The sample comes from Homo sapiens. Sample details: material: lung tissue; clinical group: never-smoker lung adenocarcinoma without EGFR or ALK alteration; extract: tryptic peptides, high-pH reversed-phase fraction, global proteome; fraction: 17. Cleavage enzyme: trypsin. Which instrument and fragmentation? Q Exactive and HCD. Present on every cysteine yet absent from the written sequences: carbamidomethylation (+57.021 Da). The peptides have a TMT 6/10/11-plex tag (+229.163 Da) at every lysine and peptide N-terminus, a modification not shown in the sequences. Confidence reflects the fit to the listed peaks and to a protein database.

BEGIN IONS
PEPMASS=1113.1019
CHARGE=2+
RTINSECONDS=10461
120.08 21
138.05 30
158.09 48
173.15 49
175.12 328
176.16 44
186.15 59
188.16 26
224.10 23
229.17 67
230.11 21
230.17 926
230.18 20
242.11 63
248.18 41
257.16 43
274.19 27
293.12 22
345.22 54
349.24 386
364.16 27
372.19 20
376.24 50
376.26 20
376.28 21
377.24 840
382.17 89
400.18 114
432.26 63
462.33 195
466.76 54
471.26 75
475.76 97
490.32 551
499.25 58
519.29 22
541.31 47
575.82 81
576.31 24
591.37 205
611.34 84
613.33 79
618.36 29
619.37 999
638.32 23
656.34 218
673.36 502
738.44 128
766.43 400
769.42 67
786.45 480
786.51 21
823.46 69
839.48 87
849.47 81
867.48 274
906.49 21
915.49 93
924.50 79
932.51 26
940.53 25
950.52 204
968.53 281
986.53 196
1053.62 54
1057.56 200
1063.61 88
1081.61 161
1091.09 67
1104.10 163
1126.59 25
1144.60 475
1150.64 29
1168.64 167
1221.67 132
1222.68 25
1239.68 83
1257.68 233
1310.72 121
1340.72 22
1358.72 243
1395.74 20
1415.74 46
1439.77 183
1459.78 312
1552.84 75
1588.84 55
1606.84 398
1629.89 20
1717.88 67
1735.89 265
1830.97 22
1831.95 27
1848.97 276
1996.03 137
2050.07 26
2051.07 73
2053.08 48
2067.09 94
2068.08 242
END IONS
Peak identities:
175.12: y1
274.19: y2
345.22: y3
432.26: y4
519.29: y5
576.31: y6
673.36: y7
786.45: y8
915.49: y9
986.53: y10
1057.56: y11
1144.60: y12
1257.68: y13
1358.72: y14
1459.78: y15
1606.84: y16
1735.89: y17
1848.97: y18
377.24: b1
490.32: b2
619.37: b3
766.43: b4
867.48: b5
968.53: b6
1081.61: b7
1168.64: b8
1239.68: b9
1310.72: b10
1439.77: b11
1552.84: b12
158.09: y1-17
257.16: y2-17
656.34: y7-17
769.42: y8-17
1126.59: y12-18
1340.72: y14-18
1588.84: y16-18
1717.88: y17-18
1830.97: y18-18
1831.95: y18-17
849.47: b5-18
950.52: b6-18
1063.61: b7-18
1150.64: b8-18
1221.67: b9-18
349.24: a1
462.33: a2
591.37: a3
738.44: a4
839.48: a5
940.53: a6
1053.62: a7
1104.10: precursor-18^2+
224.10: internal PGS-18
230.11: internal SAA
242.11: internal PGS
400.18: internal PGSSA
499.25: internal PGSSAV
120.08: immonium F
230.17: cleaved tag
Suggested sequence: FLEFTTLSAAELPGSSAVR
Chance of being right: 99%
Elemental formula: C98[13C]4H162N23[15N]O31
Precursor mass error: -2.2 ppm
Explained intensity: 85%
Organism: Homo sapiens
Precursor neutral mass: 2224.189 Da
Residues whose order the peaks leave open: none